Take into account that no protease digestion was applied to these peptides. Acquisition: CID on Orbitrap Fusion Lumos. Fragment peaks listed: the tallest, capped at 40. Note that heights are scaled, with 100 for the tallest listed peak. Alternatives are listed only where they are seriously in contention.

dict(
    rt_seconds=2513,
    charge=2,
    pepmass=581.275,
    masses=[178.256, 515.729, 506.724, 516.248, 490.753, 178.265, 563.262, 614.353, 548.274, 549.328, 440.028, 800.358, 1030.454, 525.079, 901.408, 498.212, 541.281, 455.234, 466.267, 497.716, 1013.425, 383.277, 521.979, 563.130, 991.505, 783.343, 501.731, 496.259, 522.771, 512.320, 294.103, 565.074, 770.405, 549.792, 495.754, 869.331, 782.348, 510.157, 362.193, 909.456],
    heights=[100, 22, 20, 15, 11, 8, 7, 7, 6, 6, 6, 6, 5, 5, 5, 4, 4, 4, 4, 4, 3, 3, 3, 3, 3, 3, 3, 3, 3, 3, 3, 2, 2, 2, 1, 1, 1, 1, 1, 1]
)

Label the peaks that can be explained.
  362.19 y3
  506.72 b8-H2O^2
  515.73 b8^2
  782.35 b6-H2O
  783.34 y6
  800.36 b6
  901.41 b7
  1013.43 b8-NH3
  1030.45 b8

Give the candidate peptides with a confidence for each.
QLHEYETEL - confident

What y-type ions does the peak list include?
y3 and y6.

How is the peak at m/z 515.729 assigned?
Ion: b8^2. m/z: 515.729. Corresponds to the first 8 residues (QLHEYETE), charge 2+.

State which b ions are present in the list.
b6, b7 and b8.